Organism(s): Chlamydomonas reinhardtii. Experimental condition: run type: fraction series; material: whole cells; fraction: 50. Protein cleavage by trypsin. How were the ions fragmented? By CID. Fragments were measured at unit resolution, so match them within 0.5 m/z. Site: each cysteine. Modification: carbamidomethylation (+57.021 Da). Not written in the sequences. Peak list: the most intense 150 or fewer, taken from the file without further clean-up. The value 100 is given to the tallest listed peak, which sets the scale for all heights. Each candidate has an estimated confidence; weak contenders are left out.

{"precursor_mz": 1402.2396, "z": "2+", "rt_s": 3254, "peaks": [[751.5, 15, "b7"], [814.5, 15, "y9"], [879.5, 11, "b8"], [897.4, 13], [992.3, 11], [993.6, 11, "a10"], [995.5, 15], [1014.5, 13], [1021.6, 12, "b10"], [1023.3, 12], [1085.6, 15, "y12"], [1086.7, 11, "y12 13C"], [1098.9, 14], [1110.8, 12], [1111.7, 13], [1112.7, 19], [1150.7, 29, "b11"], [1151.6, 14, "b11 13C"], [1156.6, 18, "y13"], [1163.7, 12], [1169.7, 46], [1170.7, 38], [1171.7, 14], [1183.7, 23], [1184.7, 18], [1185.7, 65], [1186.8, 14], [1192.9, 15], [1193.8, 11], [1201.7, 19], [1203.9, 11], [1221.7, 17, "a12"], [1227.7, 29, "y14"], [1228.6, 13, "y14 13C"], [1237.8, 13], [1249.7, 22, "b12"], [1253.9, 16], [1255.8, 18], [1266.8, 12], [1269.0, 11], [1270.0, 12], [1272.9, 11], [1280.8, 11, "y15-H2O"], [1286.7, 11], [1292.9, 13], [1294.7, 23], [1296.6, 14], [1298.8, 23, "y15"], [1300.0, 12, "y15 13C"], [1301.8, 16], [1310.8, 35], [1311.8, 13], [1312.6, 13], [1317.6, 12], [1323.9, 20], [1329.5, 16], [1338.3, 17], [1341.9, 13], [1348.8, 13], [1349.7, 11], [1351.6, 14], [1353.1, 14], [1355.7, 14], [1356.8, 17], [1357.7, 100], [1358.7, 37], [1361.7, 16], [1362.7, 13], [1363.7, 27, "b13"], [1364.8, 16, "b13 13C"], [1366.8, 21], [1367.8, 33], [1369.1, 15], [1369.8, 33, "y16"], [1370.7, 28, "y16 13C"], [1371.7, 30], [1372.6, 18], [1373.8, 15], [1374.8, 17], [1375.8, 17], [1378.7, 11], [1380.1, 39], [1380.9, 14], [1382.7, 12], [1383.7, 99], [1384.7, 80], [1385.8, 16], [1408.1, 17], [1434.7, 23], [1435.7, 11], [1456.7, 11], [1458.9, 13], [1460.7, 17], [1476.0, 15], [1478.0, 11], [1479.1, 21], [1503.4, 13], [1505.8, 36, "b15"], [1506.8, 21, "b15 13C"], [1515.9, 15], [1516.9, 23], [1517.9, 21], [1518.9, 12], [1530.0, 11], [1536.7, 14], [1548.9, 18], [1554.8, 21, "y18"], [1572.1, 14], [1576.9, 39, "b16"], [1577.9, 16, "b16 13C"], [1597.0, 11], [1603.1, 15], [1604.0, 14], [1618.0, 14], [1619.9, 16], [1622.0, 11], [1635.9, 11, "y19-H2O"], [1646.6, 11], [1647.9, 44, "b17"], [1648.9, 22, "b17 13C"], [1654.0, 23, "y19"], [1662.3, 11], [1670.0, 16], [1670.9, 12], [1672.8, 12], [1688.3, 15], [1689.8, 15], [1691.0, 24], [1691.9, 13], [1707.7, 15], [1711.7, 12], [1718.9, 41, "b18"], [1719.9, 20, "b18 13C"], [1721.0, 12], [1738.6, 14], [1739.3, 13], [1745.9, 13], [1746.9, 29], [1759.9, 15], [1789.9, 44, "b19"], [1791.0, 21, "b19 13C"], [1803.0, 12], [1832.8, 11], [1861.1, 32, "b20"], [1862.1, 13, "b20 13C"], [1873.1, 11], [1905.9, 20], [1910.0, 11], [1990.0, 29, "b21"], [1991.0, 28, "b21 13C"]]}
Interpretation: GRPITPEQAAEVNAAAAAAAEAAAQAALAK, probability 0.99
Modified residues: none
Elemental formula: C119H199N37O41
Monoisotopic mass: 2802.4624 Da
Share of listed intensity explained: 29%
Backbone bonds with an ion: 14 of 29
From protein: Sec20 C-terminal domain-containing protein (CHLRE_02g090650v5, A0A2K3E180)
Residues: 882-911
Species: Chlamydomonas reinhardtii
Observed mass: 2802.465 Da